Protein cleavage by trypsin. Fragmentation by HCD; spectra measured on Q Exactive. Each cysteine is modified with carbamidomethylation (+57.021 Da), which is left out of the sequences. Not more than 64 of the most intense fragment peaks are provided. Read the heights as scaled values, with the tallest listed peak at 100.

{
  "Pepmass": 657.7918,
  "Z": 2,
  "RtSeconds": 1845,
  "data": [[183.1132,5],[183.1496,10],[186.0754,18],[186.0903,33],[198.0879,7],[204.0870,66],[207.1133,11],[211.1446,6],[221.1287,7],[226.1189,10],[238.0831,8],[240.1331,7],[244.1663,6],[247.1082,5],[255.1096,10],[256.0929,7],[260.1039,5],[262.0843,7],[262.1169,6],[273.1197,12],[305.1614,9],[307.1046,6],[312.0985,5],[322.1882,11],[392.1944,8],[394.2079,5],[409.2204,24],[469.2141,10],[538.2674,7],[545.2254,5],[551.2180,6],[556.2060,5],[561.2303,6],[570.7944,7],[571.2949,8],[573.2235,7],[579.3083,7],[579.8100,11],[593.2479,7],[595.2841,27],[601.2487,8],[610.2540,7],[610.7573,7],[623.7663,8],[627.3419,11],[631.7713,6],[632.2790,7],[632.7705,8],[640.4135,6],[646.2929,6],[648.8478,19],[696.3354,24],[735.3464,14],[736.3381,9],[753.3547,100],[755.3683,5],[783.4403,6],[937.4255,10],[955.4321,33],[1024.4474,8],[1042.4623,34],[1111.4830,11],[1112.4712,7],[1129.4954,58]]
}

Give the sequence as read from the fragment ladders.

The precursor m/z of 657.7918 at charge 2+ translates to a neutral mass of 1313.569 Da.

Stepping through the y ions from the C-terminus, beginning from water plus a proton (19.018):
y2 322.1882: +303.1704 = a gap that could be F + R
y3 409.2204: +87.0322 = S
y4 538.2674: +129.0470 = E
y5 595.2841: +57.0167 = G
y6 696.3354: +101.0513 = T
y7 753.3547: +57.0193 = G
y(n) 955.4321: +202.0774 = a gap that could be A + M, or D + S, or T + T
y(n) 1042.4623: +87.0302 = S
y(n) 1129.4954: +87.0331 = S
Mass difference, last y ion to MH+: 185.08 = a gap that could be A + N, or G + Q

b ladder as read from the N-terminus, with a proton (1.007) as the base:
b2 186.0903: +185.0830 = a gap that could be A + N, or G + Q
b3 273.1197: +87.0294 = S

Sequence with mass gaps: (185.0830 Da)SS(202.0774 Da)GTGES(303.1704 Da).

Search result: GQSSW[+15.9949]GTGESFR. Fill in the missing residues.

185.0830: GQ, 185.080 by calculation
202.0774: W[+15.9949], 202.074 by calculation
303.1704: FR, 303.170 by calculation
Total: 1313.564 Da calculated, 1313.569 Da from the precursor.

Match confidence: very likely, 90%
Explained peaks: y7 (753.3547); y10 (1129.4954); y9 (1042.4623); y8 (955.4321); b2 (186.0903); y5 (595.2841); y3 (409.2204); y6 (696.3354); y7-H2O (735.3464); b3 (273.1197); y10-H2O (1111.4830); y2 (322.1882); y8-H2O^2+ (469.2141); b3-H2O (255.1096); y8-H2O (937.4255); y7-NH3 (736.3381); y2-NH3 (305.1614); y3-NH3 (392.1944); y9-H2O (1024.4474); b3-NH3 (256.0929); y4 (538.2674); y10-NH3 (1112.4712); int(W[+15.9949]G) (260.1039)